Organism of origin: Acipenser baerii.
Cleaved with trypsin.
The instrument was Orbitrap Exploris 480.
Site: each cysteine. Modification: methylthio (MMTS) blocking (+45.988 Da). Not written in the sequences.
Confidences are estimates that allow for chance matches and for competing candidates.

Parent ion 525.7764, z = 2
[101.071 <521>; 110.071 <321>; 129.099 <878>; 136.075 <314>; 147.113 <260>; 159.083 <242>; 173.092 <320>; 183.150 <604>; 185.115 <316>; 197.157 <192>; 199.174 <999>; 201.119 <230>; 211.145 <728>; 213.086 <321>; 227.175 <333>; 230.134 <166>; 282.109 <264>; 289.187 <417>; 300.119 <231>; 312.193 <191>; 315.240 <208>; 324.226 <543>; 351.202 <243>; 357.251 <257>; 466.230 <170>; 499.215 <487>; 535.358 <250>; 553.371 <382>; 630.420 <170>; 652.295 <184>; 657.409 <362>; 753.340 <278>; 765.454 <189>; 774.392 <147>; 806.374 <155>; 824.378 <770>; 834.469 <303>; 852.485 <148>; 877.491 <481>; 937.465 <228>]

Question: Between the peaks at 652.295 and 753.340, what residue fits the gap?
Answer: A difference of 101.045 is observed; it matches threonine (T), residue mass 101.048.

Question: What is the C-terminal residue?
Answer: That is lysine (K).

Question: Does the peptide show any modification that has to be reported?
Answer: Negative.

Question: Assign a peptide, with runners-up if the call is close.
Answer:
- LLATADDFGK (prob. 99%)

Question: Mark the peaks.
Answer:
y1 147.113
b2 227.175
y3 351.202
y4 466.230
y6 652.295
y7 753.340
y8-H2O 806.374
y8 824.378
y9 937.465

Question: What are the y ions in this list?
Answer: y1, y3, y4, y6, y7, y8 and y9.

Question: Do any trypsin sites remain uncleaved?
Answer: None.

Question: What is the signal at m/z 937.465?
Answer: m/z 937.465 corresponds to y9, i.e. the last 9 residues (LATADDFGK), charge 1+.

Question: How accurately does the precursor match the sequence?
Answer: The calculated m/z is 525.7769, so the error is -1.0 ppm.